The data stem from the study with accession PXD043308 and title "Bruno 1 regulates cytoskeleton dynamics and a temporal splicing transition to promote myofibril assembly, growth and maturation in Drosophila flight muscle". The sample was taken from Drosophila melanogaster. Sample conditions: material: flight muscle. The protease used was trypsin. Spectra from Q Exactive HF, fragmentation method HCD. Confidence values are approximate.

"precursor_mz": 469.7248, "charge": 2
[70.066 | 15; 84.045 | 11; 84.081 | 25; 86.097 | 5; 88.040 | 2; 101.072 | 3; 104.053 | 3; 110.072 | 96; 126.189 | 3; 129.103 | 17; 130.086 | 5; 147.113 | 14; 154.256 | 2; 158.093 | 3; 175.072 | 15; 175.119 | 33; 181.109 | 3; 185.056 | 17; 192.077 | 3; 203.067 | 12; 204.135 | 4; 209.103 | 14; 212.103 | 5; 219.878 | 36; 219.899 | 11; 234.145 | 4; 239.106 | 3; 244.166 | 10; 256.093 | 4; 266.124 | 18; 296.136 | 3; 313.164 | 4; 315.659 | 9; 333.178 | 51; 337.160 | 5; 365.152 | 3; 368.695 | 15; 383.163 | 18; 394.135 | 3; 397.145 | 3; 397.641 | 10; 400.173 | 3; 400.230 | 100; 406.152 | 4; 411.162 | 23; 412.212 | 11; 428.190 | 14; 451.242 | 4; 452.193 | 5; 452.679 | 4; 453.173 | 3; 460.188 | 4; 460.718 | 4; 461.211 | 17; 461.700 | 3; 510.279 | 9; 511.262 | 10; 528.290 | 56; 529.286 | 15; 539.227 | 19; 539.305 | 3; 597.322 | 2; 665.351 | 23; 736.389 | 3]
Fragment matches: y1 at 175.119, y3 at 400.230, y4 at 528.290, y5 at 665.351, y5++ at 333.178, y6 at 736.389, y6++ at 368.695, y7++ at 412.212, b2 at 203.067, b4 at 411.162, b5 at 539.227, y1-NH3 at 158.093, y4-H2O at 510.279, y4-NH3 at 511.262, b2-H2O at 185.056, b3-H2O at 256.093, a1 at 88.040, a2 at 175.072, parent-H2O++ at 460.718, parent-NH3++ at 461.211, int(AH-CO) at 181.109, int(AH) at 209.103, int(HQ) at 266.124, int(SAH) at 296.136, int(AHQ) at 337.160, imm(P) at 70.066, imm(Q-NH3) at 84.045, imm(Q) at 101.072, imm(H) at 110.072
Top hit: DSAHQPQR
Confidence: firm
Chemical formula: C37H59N15O14; Calculated mass: 937.4366 Da; Intensity explained: 69%; Bond coverage: 6 of 7; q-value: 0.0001; Protein match: 5'-nucleotidase (NT5E-2, Q8SZY4); Position in protein: 524-531; Neutral mass: 937.435 Da